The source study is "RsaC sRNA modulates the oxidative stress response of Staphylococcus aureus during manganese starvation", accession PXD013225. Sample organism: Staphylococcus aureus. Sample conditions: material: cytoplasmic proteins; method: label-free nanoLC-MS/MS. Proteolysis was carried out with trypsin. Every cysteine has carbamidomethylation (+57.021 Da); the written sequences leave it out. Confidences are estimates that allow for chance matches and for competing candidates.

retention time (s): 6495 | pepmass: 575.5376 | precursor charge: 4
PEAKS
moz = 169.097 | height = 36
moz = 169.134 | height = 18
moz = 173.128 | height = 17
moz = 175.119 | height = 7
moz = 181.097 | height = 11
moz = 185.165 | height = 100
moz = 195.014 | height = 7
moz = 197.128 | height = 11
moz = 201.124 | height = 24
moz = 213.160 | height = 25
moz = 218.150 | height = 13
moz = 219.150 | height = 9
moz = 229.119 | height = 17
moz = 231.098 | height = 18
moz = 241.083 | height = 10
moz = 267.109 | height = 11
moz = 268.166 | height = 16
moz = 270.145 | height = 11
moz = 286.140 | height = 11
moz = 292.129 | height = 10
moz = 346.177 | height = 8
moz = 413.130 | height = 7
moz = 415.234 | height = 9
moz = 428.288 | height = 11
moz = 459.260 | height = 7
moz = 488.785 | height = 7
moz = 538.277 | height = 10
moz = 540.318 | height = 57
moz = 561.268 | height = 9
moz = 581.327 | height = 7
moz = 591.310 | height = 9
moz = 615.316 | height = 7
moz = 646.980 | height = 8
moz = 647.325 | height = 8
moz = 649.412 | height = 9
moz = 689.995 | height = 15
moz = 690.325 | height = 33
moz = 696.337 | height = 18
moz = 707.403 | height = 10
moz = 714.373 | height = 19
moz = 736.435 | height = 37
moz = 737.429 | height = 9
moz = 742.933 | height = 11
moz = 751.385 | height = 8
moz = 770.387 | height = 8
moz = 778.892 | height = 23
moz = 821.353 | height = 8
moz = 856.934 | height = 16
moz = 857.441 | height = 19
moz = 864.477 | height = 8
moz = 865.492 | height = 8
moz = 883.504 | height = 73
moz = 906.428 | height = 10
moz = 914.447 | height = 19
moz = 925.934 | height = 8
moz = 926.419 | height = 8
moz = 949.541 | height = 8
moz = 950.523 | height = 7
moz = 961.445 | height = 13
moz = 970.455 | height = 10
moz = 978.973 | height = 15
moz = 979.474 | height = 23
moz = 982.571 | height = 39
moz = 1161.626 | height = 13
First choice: LVEENGTEHEGELDRYPLAK (very likely)
Modified residues: none
Molecular formula: C99H155N27O36
Theoretical neutral mass: 2298.1128 Da
Precursor mass error: +3.7 ppm
Intensity explained: 29%
Bond coverage: 7 of 19
Organism: Staphylococcus aureus
Measured neutral mass: 2298.121 Da
Order not fixed by the main ion series: L1-V2, E4-T7, H9-E10, G11-Y16, P17-L18, A19-K20
Annotated peaks:
185.17	a2
201.12	y2-NH3
213.16	b2
218.15	y2
428.29	y4
581.33	y10++
696.34	y18+++
714.37	y12++
770.39	y13-NH3++
778.89	y13++
906.43	y16-NH3++
970.46	y17-H2O++
979.47	y17++
1161.63	y10